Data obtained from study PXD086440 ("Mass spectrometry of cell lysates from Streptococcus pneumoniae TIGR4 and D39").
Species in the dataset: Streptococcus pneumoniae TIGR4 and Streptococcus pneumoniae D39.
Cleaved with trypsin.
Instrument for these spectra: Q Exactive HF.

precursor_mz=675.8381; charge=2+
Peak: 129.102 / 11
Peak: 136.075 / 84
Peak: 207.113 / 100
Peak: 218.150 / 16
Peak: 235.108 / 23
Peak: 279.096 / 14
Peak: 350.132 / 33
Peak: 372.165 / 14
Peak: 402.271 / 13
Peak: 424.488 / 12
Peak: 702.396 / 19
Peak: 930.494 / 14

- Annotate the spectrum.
  218.150: y2; 402.271: y4; 702.396: y6; 235.108: b2; 350.132: b3; 129.102: y1-18; 207.113: a2; 279.096: internal YD; 372.165: internal WNA; 136.075: imm(Y)

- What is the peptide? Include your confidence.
  AYDADLWNAIAK
How sure: 0.99

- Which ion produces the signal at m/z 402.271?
  The peak at m/z 402.271 comes from y4, that is, the last 4 residues (AIAK), charge 1+.

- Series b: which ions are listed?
  b2 and b3.

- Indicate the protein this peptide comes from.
  Serine hydroxymethyltransferase (glyA, Q04KR0, Streptococcus pneumoniae), residues 10 to 21.

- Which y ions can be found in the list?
  y2, y4 and y6.